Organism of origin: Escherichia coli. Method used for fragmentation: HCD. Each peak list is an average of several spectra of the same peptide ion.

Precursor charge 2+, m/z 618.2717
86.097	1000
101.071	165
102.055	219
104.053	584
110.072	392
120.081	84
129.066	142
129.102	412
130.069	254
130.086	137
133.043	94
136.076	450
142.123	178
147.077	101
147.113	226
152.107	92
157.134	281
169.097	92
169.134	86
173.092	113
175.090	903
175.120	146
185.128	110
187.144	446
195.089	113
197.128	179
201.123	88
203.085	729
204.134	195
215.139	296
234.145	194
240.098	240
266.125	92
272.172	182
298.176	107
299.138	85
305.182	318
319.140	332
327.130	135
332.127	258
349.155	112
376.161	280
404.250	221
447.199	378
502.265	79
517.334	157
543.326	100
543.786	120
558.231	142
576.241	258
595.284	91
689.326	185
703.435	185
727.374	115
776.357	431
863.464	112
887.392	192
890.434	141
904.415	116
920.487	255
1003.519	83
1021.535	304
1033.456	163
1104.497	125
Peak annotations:
m/z 319.140: y(2) +HY
m/z 376.161: y(3) +G
m/z 447.199: y(4) +A
m/z 576.241: y(5) +E
m/z 689.326: y(6) +L
m/z 776.357: y(7) +S
m/z 904.415: y(8) +Q
m/z 1033.456: y(9) +E
m/z 1104.497: y(10) +A
m/z 203.085: b(2) +MA
m/z 332.127: b(3) +E
m/z 558.231: y(5)-H2O
m/z 887.392: y(8)-NH3
m/z 175.090: a(2)
m/z 129.066: int(AG)
m/z 195.089: int(GH)
m/z 201.123: int(SL)
m/z 266.125: int(AGH)
m/z 86.097: Imm-L/I
m/z 101.071: Imm-Q
m/z 102.055: Imm-E
m/z 104.053: Imm-M
m/z 110.072: Imm-H
m/z 136.076: Imm-Y
Candidate: MAEQSLEAGHY
Probability correct: 0.99
Mods: none
Cleavages seen: 9 of 10
Protein match: Transcriptional regulatory protein BasR (basR, P30843)
Protein positions: 35-45
Organism: Escherichia coli